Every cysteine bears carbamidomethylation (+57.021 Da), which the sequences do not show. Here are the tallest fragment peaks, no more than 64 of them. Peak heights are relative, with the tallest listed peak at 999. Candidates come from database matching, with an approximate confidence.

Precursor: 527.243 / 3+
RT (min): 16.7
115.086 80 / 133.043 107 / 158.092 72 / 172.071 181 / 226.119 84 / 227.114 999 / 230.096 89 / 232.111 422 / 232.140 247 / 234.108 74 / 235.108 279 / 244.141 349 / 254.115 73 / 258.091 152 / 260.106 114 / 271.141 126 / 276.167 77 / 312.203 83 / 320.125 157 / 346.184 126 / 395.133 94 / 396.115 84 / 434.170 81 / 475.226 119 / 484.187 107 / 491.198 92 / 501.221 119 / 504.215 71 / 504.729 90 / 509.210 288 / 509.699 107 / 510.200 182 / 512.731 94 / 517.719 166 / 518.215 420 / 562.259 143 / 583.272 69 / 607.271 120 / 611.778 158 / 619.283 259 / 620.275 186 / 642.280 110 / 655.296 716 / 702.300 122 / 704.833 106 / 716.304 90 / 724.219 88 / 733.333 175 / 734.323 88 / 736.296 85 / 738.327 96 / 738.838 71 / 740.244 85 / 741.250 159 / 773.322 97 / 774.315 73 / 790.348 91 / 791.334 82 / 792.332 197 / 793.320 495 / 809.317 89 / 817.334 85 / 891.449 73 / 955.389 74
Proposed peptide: NGVSGNCVGKSDETR
Estimated confidence: very high
Other candidates: nothing close
Modified residues: only the fixed ones
Molecular formula: C60H102N22O26S
Calculated mass: 1578.7056 Da
Explained intensity: 20%
Bonds covered: 8 of 14
Neutral mass: 1578.707 Da
Fragment annotation: C(cam) immonium (133.043), y1-NH3+ (158.092), b2+ (172.071), b3-NH3+ (254.115), b3+ (271.141), y2+ (276.167), y10++ (583.272), y5+ (607.271), y11++ (611.778), y12++ (655.296), y13++ (704.833), y14++ (733.333), y8+ (891.449)

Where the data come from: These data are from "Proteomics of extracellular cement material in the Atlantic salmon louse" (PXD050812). The specimen is from Lepeophtheirus salmonis. Sample conditions: material: cement (egg string material); time: adult female; extract: SDS-PAGE gel band at 100 kDa. Proteins were subjected to digestion with trypsin. MS/MS on Orbitrap Eclipse, fragmentation by HCD.